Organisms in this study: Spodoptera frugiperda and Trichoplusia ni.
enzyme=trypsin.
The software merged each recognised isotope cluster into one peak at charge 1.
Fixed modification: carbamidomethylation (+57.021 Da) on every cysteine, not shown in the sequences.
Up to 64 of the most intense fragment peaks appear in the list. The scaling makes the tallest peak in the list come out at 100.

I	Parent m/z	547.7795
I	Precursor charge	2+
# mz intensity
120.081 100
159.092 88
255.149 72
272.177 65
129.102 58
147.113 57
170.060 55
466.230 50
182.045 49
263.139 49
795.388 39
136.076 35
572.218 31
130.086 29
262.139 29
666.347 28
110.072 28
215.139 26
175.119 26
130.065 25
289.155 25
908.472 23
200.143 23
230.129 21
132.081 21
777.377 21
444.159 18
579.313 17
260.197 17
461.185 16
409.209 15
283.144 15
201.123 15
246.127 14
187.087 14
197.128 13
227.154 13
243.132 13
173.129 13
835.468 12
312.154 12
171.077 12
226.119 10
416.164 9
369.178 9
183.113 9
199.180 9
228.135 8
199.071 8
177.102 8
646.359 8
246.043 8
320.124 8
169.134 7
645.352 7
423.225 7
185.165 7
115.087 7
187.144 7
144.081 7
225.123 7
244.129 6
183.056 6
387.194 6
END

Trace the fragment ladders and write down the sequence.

Taking the precursor at m/z 547.7795 with its charge of 2+, we get a neutral mass of 1093.544 Da.

Start at 19.018 (water plus a proton) and follow the y series from the C-terminus:
y1 147.113: +128.095 = K
y2 262.139: +115.026 = D
y3 409.209: +147.070 = F
y4 466.230: +57.021 = G
y5 579.313: +113.083 = L/I
y6 666.347: +87.034 = S
y7 795.388: +129.041 = E
y8 908.472: +113.084 = L/I
From the last y ion to the intact peptide (MH+): 186.08 = W

The peptide in the match is WLESIGFDK, at 1093.544 Da by calculation. Telling L from I takes more than these masses.

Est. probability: 99%
Peak identities:
y1 147.113
y2 262.139
y3 409.209
y4 466.230
y5 579.313
y6 666.347
y7 795.388
y8 908.472
y1-H2O 129.102
y1-NH3 130.086
y2-H2O 244.129
y7-H2O 777.377
a2 272.177
GFD internal 320.124
immonium F 120.081
immonium W 159.092